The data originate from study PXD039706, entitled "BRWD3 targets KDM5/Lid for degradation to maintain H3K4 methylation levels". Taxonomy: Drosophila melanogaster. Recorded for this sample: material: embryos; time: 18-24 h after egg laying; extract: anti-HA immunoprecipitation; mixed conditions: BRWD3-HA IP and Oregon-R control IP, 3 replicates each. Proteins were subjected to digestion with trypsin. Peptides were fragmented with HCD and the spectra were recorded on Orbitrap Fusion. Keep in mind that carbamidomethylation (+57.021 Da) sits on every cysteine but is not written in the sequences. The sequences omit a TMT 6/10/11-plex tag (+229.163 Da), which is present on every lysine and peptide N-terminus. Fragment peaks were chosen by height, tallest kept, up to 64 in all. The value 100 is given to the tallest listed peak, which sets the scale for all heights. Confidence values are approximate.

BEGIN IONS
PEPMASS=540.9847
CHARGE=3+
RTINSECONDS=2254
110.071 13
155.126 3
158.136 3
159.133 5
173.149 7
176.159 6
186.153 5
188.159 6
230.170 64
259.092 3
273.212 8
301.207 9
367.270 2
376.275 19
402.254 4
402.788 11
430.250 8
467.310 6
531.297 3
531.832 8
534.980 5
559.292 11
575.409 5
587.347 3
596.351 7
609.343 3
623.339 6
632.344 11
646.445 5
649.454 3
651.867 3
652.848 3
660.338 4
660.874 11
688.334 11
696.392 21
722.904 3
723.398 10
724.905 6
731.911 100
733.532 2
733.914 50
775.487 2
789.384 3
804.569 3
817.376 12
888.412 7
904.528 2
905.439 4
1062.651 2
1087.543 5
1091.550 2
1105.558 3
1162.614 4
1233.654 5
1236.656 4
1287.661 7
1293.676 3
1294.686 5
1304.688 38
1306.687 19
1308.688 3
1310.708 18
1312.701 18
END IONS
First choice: AEEEEAKK (near certain, 99%)
Molecular formula: C62[13C]12H124N13[15N]3O23
Calculated mass: 1619.9339 Da
Intensity explained: 36%
Backbone bonds with an ion: 7 of 7
Precursor neutral mass: 1619.932 Da
Order not fixed by the main ion series: none
Peaks accounted for:
mz,ion
230.170,cleaved tag
273.212,a1
301.207,b1
367.270,y2^2
376.275,y1
402.254,a2
402.788,y3^2
430.250,b2
467.310,y4^2
531.297,a3
531.832,y5^2
534.980,precursor-H2O^3
559.292,b3
587.347,y6-H2O^2
596.351,y6^2
623.339,b7^2
651.867,y7-H2O^2
660.338,a4
660.874,y7^2
688.334,b4
733.532,y2
789.384,a5
804.569,y3
817.376,b5
888.412,b6
1062.651,y5